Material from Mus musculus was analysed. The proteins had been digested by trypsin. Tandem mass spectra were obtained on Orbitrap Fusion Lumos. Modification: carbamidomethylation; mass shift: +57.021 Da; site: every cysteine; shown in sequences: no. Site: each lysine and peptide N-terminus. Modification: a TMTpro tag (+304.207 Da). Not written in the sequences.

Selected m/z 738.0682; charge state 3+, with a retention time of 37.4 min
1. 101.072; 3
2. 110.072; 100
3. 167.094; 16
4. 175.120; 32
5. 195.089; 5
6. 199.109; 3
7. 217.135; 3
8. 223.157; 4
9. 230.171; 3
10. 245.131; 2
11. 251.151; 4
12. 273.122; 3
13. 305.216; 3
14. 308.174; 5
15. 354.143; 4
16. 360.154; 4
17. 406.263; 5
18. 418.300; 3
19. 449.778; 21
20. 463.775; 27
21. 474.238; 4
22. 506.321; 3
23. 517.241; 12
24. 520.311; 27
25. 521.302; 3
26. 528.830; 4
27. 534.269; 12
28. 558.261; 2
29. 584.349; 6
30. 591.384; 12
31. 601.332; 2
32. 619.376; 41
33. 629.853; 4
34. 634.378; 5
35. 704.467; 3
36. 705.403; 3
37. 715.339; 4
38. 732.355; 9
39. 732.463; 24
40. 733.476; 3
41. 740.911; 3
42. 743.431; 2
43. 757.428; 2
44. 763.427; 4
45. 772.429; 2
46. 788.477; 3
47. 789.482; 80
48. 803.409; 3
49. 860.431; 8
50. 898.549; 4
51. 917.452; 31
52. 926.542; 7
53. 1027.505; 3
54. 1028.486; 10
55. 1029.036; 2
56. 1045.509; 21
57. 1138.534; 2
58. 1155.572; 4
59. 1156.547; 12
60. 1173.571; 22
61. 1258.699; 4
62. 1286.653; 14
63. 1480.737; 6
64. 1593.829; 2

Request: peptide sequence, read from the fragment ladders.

The precursor ion at m/z 738.0682 carries charge 3+, so its neutral mass is 2211.183 Da.

The y series is read from the C-terminus and starts from water plus a proton (19.018):
y1 175.120: +156.102 = R
y? 534.269: +359.149 = an unassigned stretch
y? 803.409: +269.140 = an unassigned stretch
y? 860.431: +57.022 = G
y? 917.452: +57.021 = G
y? 1045.509: +128.057 = Q
y? 1173.571: +128.062 = Q
y? 1286.653: +113.082 = L/I
y? 1480.737: +194.084 = a gap consistent with G + H
y? 1593.829: +113.092 = L/I
Gap from the last y ion to MH+: 618.36 = a gap consistent with Q + W, after taking off the terminal +304.21

The b ladder begins at 1.007 (a proton) and is read from the N-terminus:
b1 406.263: +405.256 = T with the terminal +304.21
b2 520.311: +114.048 = N
b3 619.376: +99.065 = V
b4 732.463: +113.087 = L/I
b5 789.482: +57.019 = G
b6 926.542: +137.060 = H

Combined: TNVLGHLQQGG(269.140 Da)(359.149 Da)R. These steps give only the mass of each gap. L is written for L/I.

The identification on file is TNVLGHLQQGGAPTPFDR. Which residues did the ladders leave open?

The gap of 269.140 is APT, calculated 269.138.
The gap of 359.149 is PFD, calculated 359.148.
The whole peptide comes to 2211.172 Da, against 2211.183 measured.

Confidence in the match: confident
Explained peaks: 101.072 Q immonium, 110.072 H immonium, 167.094 int GH-CO, 175.120 y1+, 195.089 int GH, 199.109 int PT, 217.135 int PF-CO, 223.157 int HL-CO, 245.131 int PF, 251.151 int HL, 273.122 y2-NH3+, 305.216 intact tag, 308.174 int LGH, 406.263 b1+, 463.775 b6++, 517.241 y4-NH3+, 520.311 b2+, 534.269 y4+, 558.261 int PTPFD, 584.349 b8++, 591.384 a3+, 619.376 b3+, 704.467 a4+, 705.403 b11++, 715.339 y6-NH3+, 732.463 b4+, 740.911 b12++, 789.482 b5+, 803.409 y7+, 860.431 y8+, 898.549 a6+, 917.452 y9+, 926.542 b6+, 1027.505 y10-H2O+, 1028.486 y10-NH3+, 1045.509 y10+, 1156.547 y11-NH3+, 1173.571 y11+, 1286.653 y12+, 1480.737 y14+, 1593.829 y15+
Probable second peptide in the scan: ISEETQPETEELPPVAHGVPITDR, charge 4, m/z 737.89; its peaks: 601.332 y5+, 634.378 b3+, 757.428 y7+, 1258.699 y12+